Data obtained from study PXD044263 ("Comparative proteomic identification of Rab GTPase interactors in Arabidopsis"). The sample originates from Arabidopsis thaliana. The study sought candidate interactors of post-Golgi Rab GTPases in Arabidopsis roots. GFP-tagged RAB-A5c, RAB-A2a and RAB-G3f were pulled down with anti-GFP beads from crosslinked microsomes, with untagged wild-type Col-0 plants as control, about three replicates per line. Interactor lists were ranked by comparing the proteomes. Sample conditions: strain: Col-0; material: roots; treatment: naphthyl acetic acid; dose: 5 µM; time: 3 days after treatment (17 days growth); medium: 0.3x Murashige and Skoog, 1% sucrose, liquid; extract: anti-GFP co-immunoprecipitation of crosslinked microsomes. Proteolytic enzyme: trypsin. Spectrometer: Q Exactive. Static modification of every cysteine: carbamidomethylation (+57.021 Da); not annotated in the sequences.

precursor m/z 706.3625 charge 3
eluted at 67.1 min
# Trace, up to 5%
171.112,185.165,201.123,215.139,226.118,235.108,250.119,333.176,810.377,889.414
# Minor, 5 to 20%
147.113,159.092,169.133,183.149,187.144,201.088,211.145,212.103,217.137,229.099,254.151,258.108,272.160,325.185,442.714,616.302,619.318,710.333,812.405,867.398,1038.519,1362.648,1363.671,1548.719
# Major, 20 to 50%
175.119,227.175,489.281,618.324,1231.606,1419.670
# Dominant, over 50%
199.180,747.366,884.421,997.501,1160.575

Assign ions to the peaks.
y1 +R = 175.119 | y4 +SNL = 489.281 | y5 +E = 618.324 | y6 +E = 747.366 | y7 +H = 884.421 | y7(2+) = 442.714 | y8 +L = 997.501 | y9 +Y = 1160.575 | y10 +A = 1231.606 | y10(2+) = 616.302 | y11 +M = 1362.648 | y12 +G = 1419.670 | y12(2+) = 710.333 | y13 +E = 1548.719 | y14(2+) +A = 810.377 | y16(2+) +GT = 889.414 | b2 +II = 227.175 | y7-NH3 = 867.398 | a2 = 199.180 | internal LG = 171.112 | internal AE = 201.088 | internal AY = 235.108 | internal LGT-H2O = 254.151 | internal AEG = 258.108 | internal LGT = 272.160

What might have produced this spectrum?
IILGTAEGMAYLHEESNLR, 0.99